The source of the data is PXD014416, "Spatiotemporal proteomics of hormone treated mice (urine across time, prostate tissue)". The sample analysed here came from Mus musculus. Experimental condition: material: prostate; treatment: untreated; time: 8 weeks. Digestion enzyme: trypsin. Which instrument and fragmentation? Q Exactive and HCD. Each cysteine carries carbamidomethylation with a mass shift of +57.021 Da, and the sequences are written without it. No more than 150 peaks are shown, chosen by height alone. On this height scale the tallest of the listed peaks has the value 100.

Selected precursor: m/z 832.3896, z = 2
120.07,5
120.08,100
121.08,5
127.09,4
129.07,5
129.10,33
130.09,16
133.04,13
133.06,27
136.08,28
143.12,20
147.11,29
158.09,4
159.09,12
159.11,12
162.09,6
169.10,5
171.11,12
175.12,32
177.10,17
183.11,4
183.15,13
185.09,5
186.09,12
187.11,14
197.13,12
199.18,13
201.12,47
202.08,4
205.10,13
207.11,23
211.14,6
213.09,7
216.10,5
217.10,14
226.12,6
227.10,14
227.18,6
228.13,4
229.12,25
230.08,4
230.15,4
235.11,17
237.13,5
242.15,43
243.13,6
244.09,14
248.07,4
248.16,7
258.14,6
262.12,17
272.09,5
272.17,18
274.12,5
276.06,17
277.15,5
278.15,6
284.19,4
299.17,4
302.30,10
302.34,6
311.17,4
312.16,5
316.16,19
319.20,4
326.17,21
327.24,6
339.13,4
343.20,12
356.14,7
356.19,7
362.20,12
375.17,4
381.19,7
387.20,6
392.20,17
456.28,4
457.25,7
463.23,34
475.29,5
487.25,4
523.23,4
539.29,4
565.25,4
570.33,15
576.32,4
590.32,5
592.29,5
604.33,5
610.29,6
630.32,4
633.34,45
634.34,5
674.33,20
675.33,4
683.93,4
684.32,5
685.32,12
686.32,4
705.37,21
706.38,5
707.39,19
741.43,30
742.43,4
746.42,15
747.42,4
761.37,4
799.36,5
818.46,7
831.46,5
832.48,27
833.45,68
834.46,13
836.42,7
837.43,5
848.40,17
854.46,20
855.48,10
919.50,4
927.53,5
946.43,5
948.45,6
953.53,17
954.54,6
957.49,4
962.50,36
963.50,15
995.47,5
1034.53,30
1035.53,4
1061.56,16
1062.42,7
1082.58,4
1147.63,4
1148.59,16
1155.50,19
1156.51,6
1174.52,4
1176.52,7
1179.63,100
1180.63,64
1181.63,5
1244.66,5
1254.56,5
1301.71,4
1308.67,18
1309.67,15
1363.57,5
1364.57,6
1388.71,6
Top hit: DCSGPLSELTELNTK, 90%
Elemental formula: C68H114N18O28S | Theoretical neutral mass: 1662.7771 Da | Error: -7.5 ppm | Bond coverage: 10 of 14 | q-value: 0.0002 | Protein: Vesicle transport protein SEC20 (Bnip1, Q6QD59) | Residues whose order the peaks leave open: D1-C2, S3-G4, P5-L6, S7-E8
Interpreted peaks:
y1-H2O: 129.10
y1-NH3: 130.09
Imm-C(cam): 133.04
y1: 147.11
y2-H2O: 230.15
a2: 248.07
y2: 248.16
b2: 276.06
y3: 362.20
y4: 475.29
y5: 604.33
y6: 705.37
y6 M+1: 706.38
y7: 818.46
y9: 1034.53
y11: 1244.66
y13: 1388.71